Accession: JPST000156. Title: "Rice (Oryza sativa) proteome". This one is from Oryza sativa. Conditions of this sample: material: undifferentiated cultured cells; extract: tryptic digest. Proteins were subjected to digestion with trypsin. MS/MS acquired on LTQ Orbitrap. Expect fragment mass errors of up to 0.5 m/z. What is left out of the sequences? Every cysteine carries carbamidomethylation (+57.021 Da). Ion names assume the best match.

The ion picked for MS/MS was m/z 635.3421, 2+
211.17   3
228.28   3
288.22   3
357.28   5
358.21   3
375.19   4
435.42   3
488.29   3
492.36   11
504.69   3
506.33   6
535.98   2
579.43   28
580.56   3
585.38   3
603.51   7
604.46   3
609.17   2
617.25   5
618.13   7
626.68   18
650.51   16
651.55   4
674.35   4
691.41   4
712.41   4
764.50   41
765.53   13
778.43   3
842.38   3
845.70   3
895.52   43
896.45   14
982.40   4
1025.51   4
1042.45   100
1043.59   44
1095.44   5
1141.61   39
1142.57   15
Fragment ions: b2-NH3+ at 211.17 | b2+ at 228.28 | y2+ at 288.22 | b3-H2O+ at 357.28 | b3+ at 375.19 | y3+ at 435.42 | b4-H2O+ at 488.29 | y4+ at 492.36 | b4+ at 506.33 | y5+ at 579.43 | y5+ M+1 at 580.56 | b5-NH3+ at 603.51 | b5-NH3+ M+1 at 604.46 | parent-H2O++ at 626.68 | y6+ at 650.51 | y6+ M+1 at 651.55 | b6-NH3+ at 674.35 | b6+ at 691.41 | y7+ at 764.50 | y7+ M+1 at 765.53 | b7+ at 778.43 | y8+ at 895.52 | y8+ M+1 at 896.45 | b9+ at 982.40 | y9-NH3+ at 1025.51 | y9+ at 1042.45 | y9+ M+1 at 1043.59 | b10+ at 1095.44 | y10+ at 1141.61 | y10+ M+1 at 1142.57
Peptide call: KVFMNASGFLR
How sure: 99%
Alternative assignments: -
Modified residues: none
Formula: C58H92N16O14S
Calculated monoisotopic mass: 1268.6700 Da
Explained intensity: 93%
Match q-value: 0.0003
From protein: Transcription elongation factor spt6 (OsJ_19048, B9FKX6)
Observed mass: 1268.670 Da
Order not shown by the fragments: none